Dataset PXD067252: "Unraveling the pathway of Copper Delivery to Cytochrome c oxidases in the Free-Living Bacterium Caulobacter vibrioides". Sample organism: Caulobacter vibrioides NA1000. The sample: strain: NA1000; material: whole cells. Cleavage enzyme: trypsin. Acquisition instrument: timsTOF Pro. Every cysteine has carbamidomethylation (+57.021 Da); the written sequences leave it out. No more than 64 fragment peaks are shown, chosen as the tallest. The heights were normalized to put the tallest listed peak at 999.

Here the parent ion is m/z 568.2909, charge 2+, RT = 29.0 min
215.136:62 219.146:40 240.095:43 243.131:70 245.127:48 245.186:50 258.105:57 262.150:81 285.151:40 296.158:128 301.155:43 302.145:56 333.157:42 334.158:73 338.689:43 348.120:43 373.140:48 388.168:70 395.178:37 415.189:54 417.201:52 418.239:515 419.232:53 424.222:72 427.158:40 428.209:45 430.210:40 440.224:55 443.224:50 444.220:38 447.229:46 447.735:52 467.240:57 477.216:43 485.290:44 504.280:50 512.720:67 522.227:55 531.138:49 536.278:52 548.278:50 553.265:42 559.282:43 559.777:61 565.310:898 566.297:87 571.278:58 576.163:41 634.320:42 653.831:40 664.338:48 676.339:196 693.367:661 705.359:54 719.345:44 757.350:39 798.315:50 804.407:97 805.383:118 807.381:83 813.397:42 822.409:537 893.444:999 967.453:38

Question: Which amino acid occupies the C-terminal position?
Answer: R, arginine.

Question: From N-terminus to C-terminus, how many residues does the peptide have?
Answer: 10 residues long.

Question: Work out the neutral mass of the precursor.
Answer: M = (m/z − 1.00728) × 2 = 1134.567 Da.

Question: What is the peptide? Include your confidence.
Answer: ELAEQFGVSR
Confidence in the match: confident

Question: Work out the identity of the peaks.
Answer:
215.14 → a2
243.13 → b2
245.13 → y2-NH3
262.15 → y2
296.16 → b3-H2O
333.16 → internal-QFG
418.24 → y4
447.23 → y8^2
548.28 → y5-NH3
553.27 → b5-H2O
559.28 → precursor-H2O^2
559.78 → precursor-NH3^2
565.31 → y5
571.28 → b5
676.34 → y6-NH3
693.37 → y6
757.35 → b7-H2O
804.41 → y7-H2O
805.38 → y7-NH3
822.41 → y7
893.44 → y8

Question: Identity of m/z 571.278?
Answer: m/z 571.278 is labelled b5, which refers to the first 5 residues (ELAEQ), charge 1+.

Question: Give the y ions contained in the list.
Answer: y2, y4, y5, y6, y7 and y8.

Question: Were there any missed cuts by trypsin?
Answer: No missed sites.